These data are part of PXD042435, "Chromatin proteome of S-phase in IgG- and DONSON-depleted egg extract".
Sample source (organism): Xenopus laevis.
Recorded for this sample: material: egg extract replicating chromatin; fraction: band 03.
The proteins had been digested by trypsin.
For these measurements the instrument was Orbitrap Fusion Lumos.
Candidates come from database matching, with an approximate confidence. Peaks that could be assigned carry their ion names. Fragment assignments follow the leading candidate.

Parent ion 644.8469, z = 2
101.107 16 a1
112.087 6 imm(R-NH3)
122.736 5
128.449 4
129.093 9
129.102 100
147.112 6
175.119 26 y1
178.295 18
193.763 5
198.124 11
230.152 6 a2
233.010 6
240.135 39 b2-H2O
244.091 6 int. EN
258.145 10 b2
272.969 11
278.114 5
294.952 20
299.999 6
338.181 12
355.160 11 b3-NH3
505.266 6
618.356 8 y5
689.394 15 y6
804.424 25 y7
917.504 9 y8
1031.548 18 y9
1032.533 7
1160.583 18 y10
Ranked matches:
1. KENLDAIQTTR (prob. 0.99)
Calculated mass: 1287.6783 Da | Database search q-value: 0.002 | Neutral mass: 1287.679 Da